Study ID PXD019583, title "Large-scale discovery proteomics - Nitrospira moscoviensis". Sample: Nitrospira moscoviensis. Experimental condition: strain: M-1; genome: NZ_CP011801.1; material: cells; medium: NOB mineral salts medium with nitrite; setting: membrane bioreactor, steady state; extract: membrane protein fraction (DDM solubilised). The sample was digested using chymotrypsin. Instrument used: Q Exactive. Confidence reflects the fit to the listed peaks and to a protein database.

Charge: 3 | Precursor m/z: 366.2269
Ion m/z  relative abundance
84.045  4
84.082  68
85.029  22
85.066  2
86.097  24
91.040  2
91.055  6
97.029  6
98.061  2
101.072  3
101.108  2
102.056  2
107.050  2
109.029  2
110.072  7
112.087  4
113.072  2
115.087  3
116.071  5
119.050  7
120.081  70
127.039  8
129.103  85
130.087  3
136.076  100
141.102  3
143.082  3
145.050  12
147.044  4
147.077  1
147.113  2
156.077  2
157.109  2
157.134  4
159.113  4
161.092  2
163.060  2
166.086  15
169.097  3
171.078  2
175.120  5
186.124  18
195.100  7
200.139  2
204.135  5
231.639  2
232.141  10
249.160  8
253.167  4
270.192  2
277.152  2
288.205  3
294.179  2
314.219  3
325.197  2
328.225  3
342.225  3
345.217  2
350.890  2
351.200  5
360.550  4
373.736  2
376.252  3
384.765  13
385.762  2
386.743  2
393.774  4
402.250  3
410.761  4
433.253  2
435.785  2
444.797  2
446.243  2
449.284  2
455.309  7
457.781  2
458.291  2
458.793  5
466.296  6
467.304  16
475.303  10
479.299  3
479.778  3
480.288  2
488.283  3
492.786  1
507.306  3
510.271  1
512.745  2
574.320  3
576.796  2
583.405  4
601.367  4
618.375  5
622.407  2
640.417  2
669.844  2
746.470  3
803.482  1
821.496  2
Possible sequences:
1) YLRGKKGKF 0.99
Chemical formula: C52H85N15O11
Share of listed intensity explained: 51%
Backbone bonds with an ion: 7 of 8
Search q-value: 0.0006
Order taken from the database: G4-K5
Peak annotations:
136.076	imm(Y)
120.081	imm(F)
84.082	imm(K-NH3)
86.097	imm(L/I)
467.304	y8²⁺
166.086	y1
249.160	a2
455.309	internal LRGK
466.296	b8²⁺
351.200	y3
458.793	y8-NH3²⁺
618.375	b5
410.761	y7²⁺
112.087	imm(R-NH3)
360.550	parent-NH3³⁺
479.299	y4
314.219	internal GKK
746.470	b6
342.225	internal RGK
402.250	b7²⁺
433.253	b3
231.639	y4-NH3²⁺
457.781	b8-NH3²⁺
373.736	b6²⁺
294.179	y2
101.108	imm(K)
277.152	b2
803.482	b7